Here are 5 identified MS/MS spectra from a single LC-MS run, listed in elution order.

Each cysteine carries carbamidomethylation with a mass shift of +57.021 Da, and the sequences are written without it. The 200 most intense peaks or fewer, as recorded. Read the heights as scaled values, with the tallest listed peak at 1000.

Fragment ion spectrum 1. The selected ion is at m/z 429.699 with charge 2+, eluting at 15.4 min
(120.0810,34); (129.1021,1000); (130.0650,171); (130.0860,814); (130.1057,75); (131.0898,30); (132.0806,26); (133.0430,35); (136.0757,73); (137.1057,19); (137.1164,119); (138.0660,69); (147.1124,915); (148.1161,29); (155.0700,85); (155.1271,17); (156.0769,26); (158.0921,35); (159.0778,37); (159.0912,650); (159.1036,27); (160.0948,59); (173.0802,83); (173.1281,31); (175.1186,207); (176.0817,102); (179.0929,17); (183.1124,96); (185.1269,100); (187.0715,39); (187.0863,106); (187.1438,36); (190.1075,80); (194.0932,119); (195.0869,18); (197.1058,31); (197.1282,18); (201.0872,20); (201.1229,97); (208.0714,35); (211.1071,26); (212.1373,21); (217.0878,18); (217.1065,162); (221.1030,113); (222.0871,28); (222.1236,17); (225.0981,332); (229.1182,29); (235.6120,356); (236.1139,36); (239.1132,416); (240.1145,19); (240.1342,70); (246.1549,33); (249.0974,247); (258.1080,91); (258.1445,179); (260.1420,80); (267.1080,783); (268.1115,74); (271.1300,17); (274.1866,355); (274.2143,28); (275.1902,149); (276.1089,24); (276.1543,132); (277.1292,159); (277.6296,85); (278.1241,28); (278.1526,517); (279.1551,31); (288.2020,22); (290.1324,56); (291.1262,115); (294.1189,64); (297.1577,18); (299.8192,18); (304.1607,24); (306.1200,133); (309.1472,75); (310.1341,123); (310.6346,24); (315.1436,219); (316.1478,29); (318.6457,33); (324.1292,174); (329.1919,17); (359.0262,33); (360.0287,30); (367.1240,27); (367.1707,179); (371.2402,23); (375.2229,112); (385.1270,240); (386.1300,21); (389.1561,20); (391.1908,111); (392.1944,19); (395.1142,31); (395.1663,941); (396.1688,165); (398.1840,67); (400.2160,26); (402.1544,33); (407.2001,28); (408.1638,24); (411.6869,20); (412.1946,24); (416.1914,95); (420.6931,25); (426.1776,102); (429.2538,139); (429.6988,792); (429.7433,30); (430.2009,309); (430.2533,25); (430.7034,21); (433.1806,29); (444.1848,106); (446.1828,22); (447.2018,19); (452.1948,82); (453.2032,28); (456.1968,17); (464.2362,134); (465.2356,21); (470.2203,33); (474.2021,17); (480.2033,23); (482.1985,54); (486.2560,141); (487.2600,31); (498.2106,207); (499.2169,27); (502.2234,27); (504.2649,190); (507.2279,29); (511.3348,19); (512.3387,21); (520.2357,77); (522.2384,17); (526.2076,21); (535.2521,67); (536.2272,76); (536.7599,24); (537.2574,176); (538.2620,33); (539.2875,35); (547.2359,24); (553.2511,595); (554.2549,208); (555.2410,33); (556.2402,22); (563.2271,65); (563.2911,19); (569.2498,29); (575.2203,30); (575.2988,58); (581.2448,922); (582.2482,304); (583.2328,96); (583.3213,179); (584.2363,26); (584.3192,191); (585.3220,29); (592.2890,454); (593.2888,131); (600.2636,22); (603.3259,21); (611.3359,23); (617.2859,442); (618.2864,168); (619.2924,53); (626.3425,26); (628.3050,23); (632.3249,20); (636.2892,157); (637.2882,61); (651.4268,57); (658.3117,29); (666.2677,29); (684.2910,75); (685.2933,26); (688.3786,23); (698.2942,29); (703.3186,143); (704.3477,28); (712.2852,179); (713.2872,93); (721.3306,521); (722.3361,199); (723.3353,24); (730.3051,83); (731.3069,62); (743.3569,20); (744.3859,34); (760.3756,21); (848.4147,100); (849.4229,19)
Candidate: HEGAWMK (confidence 0.99)
Molecular formula: C38H55N11O10S
Theoretical neutral mass: 857.3854 Da
Bond coverage: 6 of 6
Source protein: Olfactomedin-like protein 2A (OLFML2A, Q68BL7)
Order not fixed by the main ion series: none
Fragment matches:
| m/z | ion |
|---|---|
| 147.11 | y1 |
| 278.15 | y2 |
| 464.24 | y3 |
| 592.29 | y5 |
| 721.33 | y6 |
| 267.11 | b2 |
| 324.13 | b3 |
| 395.17 | b4 |
| 581.24 | b5 |
| 291.13 | b5^2 |
| 712.29 | b6 |
| 129.10 | y1-18 |
| 130.09 | y1-17 |
| 260.14 | y2-18 |
| 447.20 | y3-17 |
| 703.32 | y6-18 |
| 249.10 | b2-18 |
| 306.12 | b3-18 |
| 239.11 | a2 |
| 367.17 | a4 |
| 553.25 | a5 |
| 684.29 | a6 |
| 420.69 | precursor-18^2 |
| 429.70 | precursor^2 |
| 159.08 | int(EG-28) |
| 187.07 | int(EG) |
| 258.11 | int(EGA) |
| 315.14 | int(GAW) |
| 444.18 | int(EGAW) |
| 446.18 | int(GAWM) |
| 159.09 | W immonium |
| 130.11 | y1-18 M+1 |
| 131.09 | y1-17 M+1 |
| 148.12 | y1 M+1 |
| 160.09 | W immonium M+1 |
| 240.11 | a2 M+1 |
| 268.11 | b2 M+1 |
| 279.16 | y2 M+1 |
| 316.15 | int(GAW) M+1 |
| 396.17 | b4 M+1 |
| 430.20 | precursor^2 M+1 |
| 430.70 | precursor^2 M+2 |
| 465.24 | y3 M+1 |
| 554.25 | a5 M+1 |
| 582.25 | b5 M+1 |
| 593.29 | y5 M+1 |
| 685.29 | a6 M+1 |
| 713.29 | b6 M+1 |
| 722.34 | y6 M+1 |
| 723.34 | y6 M+2 |

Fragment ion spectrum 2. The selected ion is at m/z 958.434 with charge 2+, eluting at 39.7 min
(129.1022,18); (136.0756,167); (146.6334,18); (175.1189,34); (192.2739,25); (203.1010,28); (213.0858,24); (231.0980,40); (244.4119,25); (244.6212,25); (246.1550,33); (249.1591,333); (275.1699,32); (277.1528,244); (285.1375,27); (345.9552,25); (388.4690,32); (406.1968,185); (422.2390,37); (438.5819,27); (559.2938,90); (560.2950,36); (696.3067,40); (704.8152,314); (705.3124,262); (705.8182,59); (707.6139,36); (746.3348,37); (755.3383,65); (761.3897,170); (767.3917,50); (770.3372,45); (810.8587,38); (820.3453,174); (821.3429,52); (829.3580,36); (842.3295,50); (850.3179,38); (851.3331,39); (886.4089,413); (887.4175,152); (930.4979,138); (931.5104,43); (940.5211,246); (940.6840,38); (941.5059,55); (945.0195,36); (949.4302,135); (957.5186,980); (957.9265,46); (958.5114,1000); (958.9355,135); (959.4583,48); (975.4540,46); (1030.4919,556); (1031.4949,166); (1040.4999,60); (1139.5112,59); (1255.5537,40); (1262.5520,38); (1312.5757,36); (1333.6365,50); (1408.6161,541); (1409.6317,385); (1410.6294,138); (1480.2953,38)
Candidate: YLETPGDENEHAHFQK as its M+1 isotope (confidence 0.90)
Molecular formula: C84H119N23O29
Theoretical neutral mass: 1913.8544 Da
Bond coverage: 8 of 15
Source protein: Amyloid-beta precursor protein (APP, P05067)
Order not fixed by the main ion series: Y1-L2, P5-D7, E8-E10, H11-A12, Q15-K16
Fragment matches:
| m/z | ion |
|---|---|
| 275.17 | y2 |
| 422.24 | y3 |
| 559.29 | y4 |
| 767.39 | y6 |
| 1139.51 | y9 |
| 1408.62 | y12 |
| 704.82 | y12^2 |
| 755.34 | y13^2 |
| 277.15 | b2 |
| 406.20 | b3 |
| 129.10 | y1-18 |
| 696.31 | y12-17^2 |
| 746.33 | y13-18^2 |
| 810.86 | y14-18^2 |
| 249.16 | a2 |
| 949.43 | precursor-17^2 |
| 957.93 | precursor^2 |
| 203.10 | int(ET-28) |
| 213.09 | int(ET-18) |
| 231.10 | int(ET) |
| 136.08 | Y immonium |
| 560.30 | y4 M+1 |
| 705.31 | y12^2 M+1 |
| 705.82 | y12^2 M+2 |
| 1409.63 | y12 M+1 |
| 1410.63 | y12 M+2 |

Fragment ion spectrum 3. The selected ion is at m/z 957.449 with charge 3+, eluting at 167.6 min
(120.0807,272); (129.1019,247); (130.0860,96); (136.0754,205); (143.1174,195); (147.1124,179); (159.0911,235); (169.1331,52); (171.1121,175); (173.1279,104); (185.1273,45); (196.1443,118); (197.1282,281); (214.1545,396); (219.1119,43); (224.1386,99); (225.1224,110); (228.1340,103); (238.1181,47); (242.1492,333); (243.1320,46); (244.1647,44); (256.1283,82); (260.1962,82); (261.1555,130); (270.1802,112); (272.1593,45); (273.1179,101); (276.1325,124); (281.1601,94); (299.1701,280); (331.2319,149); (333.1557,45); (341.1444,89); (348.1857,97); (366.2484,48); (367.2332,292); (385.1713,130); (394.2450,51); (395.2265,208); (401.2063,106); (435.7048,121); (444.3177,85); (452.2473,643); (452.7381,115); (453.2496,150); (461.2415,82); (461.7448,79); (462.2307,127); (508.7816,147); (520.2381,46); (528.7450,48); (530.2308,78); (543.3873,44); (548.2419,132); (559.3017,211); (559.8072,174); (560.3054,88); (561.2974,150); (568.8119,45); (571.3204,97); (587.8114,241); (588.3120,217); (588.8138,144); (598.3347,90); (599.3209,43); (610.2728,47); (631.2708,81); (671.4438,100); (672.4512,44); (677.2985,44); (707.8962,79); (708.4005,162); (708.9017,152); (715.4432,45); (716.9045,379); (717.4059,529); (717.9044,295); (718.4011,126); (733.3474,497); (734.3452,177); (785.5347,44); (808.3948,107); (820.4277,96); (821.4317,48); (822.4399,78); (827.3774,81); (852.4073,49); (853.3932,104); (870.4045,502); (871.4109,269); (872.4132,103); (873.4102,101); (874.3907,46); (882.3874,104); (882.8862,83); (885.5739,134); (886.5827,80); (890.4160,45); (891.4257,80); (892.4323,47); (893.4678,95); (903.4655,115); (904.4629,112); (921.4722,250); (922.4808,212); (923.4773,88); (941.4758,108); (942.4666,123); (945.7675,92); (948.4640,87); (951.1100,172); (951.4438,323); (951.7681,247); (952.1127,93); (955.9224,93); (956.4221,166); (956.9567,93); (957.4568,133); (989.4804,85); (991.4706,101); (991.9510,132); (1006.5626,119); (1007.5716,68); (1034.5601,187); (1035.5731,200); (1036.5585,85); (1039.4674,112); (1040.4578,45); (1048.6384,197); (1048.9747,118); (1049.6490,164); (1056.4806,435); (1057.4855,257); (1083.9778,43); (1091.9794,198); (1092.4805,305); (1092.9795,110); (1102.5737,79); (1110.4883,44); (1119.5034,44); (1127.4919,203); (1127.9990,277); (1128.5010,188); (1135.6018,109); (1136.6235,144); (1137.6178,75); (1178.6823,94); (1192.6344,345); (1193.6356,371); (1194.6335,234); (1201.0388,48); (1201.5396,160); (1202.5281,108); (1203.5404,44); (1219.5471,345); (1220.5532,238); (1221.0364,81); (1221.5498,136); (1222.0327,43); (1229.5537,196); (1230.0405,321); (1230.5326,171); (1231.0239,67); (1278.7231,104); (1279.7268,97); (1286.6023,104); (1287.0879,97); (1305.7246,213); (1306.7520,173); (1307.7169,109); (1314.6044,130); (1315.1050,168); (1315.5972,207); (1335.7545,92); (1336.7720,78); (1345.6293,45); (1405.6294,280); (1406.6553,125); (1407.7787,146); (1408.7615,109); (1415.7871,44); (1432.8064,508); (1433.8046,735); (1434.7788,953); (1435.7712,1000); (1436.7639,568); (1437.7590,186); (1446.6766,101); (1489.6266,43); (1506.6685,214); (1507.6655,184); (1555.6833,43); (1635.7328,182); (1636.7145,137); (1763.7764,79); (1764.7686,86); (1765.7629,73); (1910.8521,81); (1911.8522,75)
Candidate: QLGLGFASNAFQETWYWHGDVNSNK as its M+1 isotope (confidence 0.90)
Molecular formula: C131H181N35O39
Theoretical neutral mass: 2868.3256 Da
Bond coverage: 20 of 24
Source protein: Lysyl oxidase homolog 2 (LOXL2, Q9Y4K0)
Order not fixed by the main ion series: Q1-L2, S8-A10, G19-D20
Fragment matches:
| m/z | ion |
|---|---|
| 147.11 | y1 |
| 261.16 | y2 |
| 348.19 | y3 |
| 462.23 | y4 |
| 561.30 | y5 |
| 733.35 | y7 |
| 870.40 | y8 |
| 435.70 | y8^2 |
| 1056.48 | y9 |
| 528.75 | y9^2 |
| 1219.55 | y10 |
| 610.27 | y10^2 |
| 1405.63 | y11 |
| 1506.67 | y12 |
| 1635.73 | y13 |
| 1763.78 | y14 |
| 882.39 | y14^2 |
| 1910.85 | y15 |
| 1091.98 | y18^2 |
| 1127.49 | y19^2 |
| 1201.04 | y20^2 |
| 1229.55 | y21^2 |
| 1314.60 | y23^2 |
| 242.15 | b2 |
| 299.17 | b3 |
| 129.10 | y1-18 |
| 130.09 | y1-17 |
| 1039.47 | y9-17 |
| 520.24 | y9-17^2 |
| 1201.54 | y10-18 |
| 1202.53 | y10-17 |
| 1489.63 | y12-17 |
| 1221.04 | y21-17^2 |
| 224.14 | b2-18 |
| 225.12 | b2-17 |
| 281.16 | b3-18 |
| 394.25 | b4-18 |
| 395.23 | b4-17 |
| 452.25 | b5-17 |
| 598.33 | b6-18 |
| 599.32 | b6-17 |
| 941.48 | b10-18 |
| 942.47 | b10-17 |
| 214.15 | a2 |
| 951.11 | precursor-18^3 |
| 228.13 | int(GLG) |
| 273.12 | int(ASN) |
| 276.13 | int(GFA) |
| 333.16 | int(NAF) |
| 120.08 | F immonium |
| 136.08 | Y immonium |
| 159.09 | W immonium |
| 453.25 | b5-17 M+1 |
| 734.35 | y7 M+1 |
| 871.41 | y8 M+1 |
| 872.41 | y8 M+2 |
| 873.41 | y8 M+3 |
| 882.89 | y14^2 M+1 |
| 951.44 | precursor-18^3 M+1 |
| 1057.49 | y9 M+1 |
| 1092.48 | y18^2 M+1 |
| 1092.98 | y18^2 M+2 |
| 1128.00 | y19^2 M+1 |
| 1128.50 | y19^2 M+2 |
| 1203.54 | y10-17 M+1 |
| 1220.55 | y10 M+1 |
| 1221.55 | y10 M+2 |
| 1315.11 | y23^2 M+1 |
| 1315.60 | y23^2 M+2 |
| 1507.67 | y12 M+1 |
| 1764.77 | y14 M+1 |
| 1765.76 | y14 M+2 |
| 1911.85 | y15 M+1 |

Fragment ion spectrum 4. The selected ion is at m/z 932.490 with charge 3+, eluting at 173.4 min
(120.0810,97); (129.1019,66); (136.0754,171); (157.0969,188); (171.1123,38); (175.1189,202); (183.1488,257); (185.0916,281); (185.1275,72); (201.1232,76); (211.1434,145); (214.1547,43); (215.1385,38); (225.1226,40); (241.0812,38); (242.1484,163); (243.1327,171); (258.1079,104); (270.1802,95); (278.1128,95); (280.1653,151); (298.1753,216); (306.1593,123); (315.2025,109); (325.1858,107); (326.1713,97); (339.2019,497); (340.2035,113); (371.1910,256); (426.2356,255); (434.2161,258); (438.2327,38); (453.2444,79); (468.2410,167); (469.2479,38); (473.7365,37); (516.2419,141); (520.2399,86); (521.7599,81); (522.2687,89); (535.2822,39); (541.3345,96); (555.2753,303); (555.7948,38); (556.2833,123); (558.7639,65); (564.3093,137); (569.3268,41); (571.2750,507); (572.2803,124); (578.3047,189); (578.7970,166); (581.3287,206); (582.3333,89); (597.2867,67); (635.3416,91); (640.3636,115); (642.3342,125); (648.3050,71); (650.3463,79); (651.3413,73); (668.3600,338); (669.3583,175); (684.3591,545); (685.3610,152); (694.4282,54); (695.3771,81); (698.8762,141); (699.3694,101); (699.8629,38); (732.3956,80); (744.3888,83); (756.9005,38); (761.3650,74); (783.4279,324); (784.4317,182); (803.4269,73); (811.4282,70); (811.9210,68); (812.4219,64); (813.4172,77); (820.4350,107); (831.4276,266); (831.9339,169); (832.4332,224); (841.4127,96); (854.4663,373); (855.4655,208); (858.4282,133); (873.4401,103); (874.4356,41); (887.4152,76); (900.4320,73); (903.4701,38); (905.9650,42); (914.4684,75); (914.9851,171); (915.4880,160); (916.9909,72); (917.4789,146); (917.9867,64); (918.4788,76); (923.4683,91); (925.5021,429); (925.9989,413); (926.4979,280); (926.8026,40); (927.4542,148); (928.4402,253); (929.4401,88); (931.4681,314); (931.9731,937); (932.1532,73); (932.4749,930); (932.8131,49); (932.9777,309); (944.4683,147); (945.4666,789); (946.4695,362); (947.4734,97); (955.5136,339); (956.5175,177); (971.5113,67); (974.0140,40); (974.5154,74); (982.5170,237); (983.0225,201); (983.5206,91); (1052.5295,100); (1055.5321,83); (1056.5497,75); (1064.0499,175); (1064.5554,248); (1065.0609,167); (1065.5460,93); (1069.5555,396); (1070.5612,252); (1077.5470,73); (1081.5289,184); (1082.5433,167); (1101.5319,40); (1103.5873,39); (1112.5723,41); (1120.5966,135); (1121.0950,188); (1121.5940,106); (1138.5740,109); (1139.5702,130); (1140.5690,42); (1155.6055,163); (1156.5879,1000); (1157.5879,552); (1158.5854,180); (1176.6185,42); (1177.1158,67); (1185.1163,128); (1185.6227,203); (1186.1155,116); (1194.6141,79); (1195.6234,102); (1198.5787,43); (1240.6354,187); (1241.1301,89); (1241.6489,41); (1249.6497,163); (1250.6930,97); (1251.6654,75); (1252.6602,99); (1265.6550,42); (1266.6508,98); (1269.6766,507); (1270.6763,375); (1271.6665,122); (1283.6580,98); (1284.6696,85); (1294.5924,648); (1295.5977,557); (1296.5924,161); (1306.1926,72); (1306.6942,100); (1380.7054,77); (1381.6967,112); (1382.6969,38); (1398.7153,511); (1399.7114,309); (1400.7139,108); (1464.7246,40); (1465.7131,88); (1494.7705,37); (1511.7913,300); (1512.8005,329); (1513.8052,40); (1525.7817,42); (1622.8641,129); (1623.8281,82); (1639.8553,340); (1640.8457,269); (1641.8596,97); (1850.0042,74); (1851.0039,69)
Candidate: SPLQELYNPIQLELSNTAVLHQMR as its M+1 isotope (confidence 0.90)
Molecular formula: C123H200N34O38S
Theoretical neutral mass: 2793.4483 Da
Bond coverage: 21 of 23
Source protein: Carbohydrate sulfotransferase 11 (CHST11, Q9NPF2)
Order not fixed by the main ion series: S1-P2, P9-I10
Fragment matches:
| m/z | ion |
|---|---|
| 175.12 | y1 |
| 306.16 | y2 |
| 434.22 | y3 |
| 571.28 | y4 |
| 684.36 | y5 |
| 783.43 | y6 |
| 854.47 | y7 |
| 955.51 | y8 |
| 1069.56 | y9 |
| 535.28 | y9^2 |
| 1156.59 | y10 |
| 578.80 | y10^2 |
| 1269.68 | y11 |
| 635.34 | y11^2 |
| 1398.72 | y12 |
| 1511.79 | y13 |
| 1639.86 | y14 |
| 820.44 | y14^2 |
| 1850.00 | y16 |
| 925.50 | y16^2 |
| 982.52 | y17^2 |
| 1064.05 | y18^2 |
| 1120.60 | y19^2 |
| 1185.12 | y20^2 |
| 185.09 | b2 |
| 298.18 | b3 |
| 426.24 | b4 |
| 555.28 | b5 |
| 668.36 | b6 |
| 831.43 | b7 |
| 945.47 | b8 |
| 1155.61 | b10 |
| 1283.66 | b11 |
| 1525.78 | b13 |
| 1052.53 | y9-17 |
| 1139.57 | y10-17 |
| 1251.67 | y11-18 |
| 1380.71 | y12-18 |
| 1381.70 | y12-17 |
| 1494.77 | y13-17 |
| 811.43 | y14-18^2 |
| 916.99 | y16-17^2 |
| 974.01 | y17-17^2 |
| 1055.53 | y18-17^2 |
| 1240.64 | y21-17^2 |
| 280.17 | b3-18 |
| 650.35 | b6-18 |
| 651.34 | b6-17 |
| 813.42 | b7-18 |
| 927.45 | b8-18 |
| 928.44 | b8-17 |
| 1138.57 | b10-17 |
| 1265.66 | b11-18 |
| 157.10 | a2 |
| 270.18 | a3 |
| 640.36 | a6 |
| 803.43 | a7 |
| 932.15 | precursor^3 |
| 171.11 | int(AV) |
| 183.15 | int(PL-28) |
| 201.12 | int(LS) |
| 211.14 | int(PL) |
| 214.15 | int(LQ-28) |
| 215.14 | int(EL-28) |
| 225.12 | int(EL-18) |
| 242.15 | int(LQ) |
| 243.13 | int(EL) |
| 258.11 | int(QE) |
| 278.11 | int(YN) |
| 325.19 | int(NPI) |
| 339.20 | int(PLQ) |
| 371.19 | int(LQE) |
| 453.24 | int(NPIQ) |
| 468.24 | int(PLQE) |
| 520.24 | int(ELYN) |
| 581.33 | int(PLQEL) |
| 744.39 | int(PLQELY) |
| 136.08 | Y immonium |
| 340.20 | int(PLQ) M+1 |
| 469.25 | int(PLQE) M+1 |
| 556.28 | b5 M+1 |
| 572.28 | y4 M+1 |
| 582.33 | int(PLQEL) M+1 |
| 669.36 | b6 M+1 |
| 685.36 | y5 M+1 |
| 784.43 | y6 M+1 |
| 832.43 | b7 M+1 |
| 855.47 | y7 M+1 |
| 926.00 | y16^2 M+1 |
| 926.50 | y16^2 M+2 |
| 929.44 | b8-17 M+1 |
| 946.47 | b8 M+1 |
| 947.47 | b8 M+2 |
| 956.52 | y8 M+1 |
| 974.52 | y17-17^2 M+1 |
| 983.02 | y17^2 M+1 |
| 983.52 | y17^2 M+2 |
| 1064.56 | y18^2 M+1 |
| 1065.06 | y18^2 M+2 |
| 1070.56 | y9 M+1 |
| 1121.10 | y19^2 M+1 |
| 1121.59 | y19^2 M+2 |
| 1140.57 | y10-17 M+1 |
| 1157.59 | y10 M+1 |
| 1158.59 | y10 M+2 |
| 1185.62 | y20^2 M+1 |
| 1186.12 | y20^2 M+2 |
| 1241.13 | y21-17^2 M+1 |
| 1252.66 | y11-18 M+1 |
| 1266.65 | b11-18 M+1 |
| 1270.68 | y11 M+1 |
| 1284.67 | b11 M+1 |
| 1382.70 | y12-17 M+1 |
| 1399.71 | y12 M+1 |
| 1400.71 | y12 M+2 |
| 1512.80 | y13 M+1 |
| 1513.81 | y13 M+2 |
| 1640.85 | y14 M+1 |
| 1641.86 | y14 M+2 |
| 1851.00 | y16 M+1 |

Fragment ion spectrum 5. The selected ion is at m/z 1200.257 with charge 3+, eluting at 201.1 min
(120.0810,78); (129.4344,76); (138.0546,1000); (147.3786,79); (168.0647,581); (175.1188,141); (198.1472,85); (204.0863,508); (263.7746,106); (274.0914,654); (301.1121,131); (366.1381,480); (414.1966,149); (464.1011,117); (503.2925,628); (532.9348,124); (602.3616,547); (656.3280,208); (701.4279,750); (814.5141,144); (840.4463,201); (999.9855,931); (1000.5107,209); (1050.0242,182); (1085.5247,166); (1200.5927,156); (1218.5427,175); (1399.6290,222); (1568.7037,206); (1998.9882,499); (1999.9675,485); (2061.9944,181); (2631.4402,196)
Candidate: DGQILELADSTQTQVPLGEDEQDDWIVVSQLR as its M+1 isotope (confidence 0.90)
Molecular formula: C154H245N41O58
Theoretical neutral mass: 3596.7482 Da
Bond coverage: 10 of 31
Source protein: Tyrosine-protein kinase receptor UFO (AXL, P30530)
Order not fixed by the main ion series: D1-Q3, L5-E6, L7-A8, D9-V15, P16-W25, S29-L31
Fragment matches:
| m/z | ion |
|---|---|
| 175.12 | y1 |
| 503.29 | y4 |
| 602.36 | y5 |
| 701.43 | y6 |
| 814.51 | y7 |
| 1998.99 | y17 |
| 999.99 | y17^2 |
| 301.11 | b3 |
| 414.20 | b4 |
| 656.33 | b6 |
| 840.45 | b8 |

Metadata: The sample analysed here came from Homo sapiens. The study compares the secreted proteins (secretome) of parental MDA-MB-231 breast cancer cells and a bone-tropic subclone (1833). Both were grown under normoxia or hypoxia for 24 h. Conditioned media were analysed by label-free proteomics (two repeats) and by SILAC with standard and reverse labelling (two repeats). Serum-free conditioned medium was filtered, concentrated (10 kDa cutoff), dissolved in urea/thiourea, reduced, alkylated, trypsin digested and desalted on C18 StageTips. 4 h gradient on a 50 cm C18 EasySpray column, Q Exactive top10 DDA. Conditions of this sample: material: conditioned medium (secretome); treatment: normoxia (21% oxygen); time: 24 h; medium: serum-free DMEM; method: SILAC (heavy R10/K8 and light R0/K0, mixed 1:1); silac mix: bone tropic light, parental heavy. Digestion protease: trypsin. Fragmentation was carried out by HCD.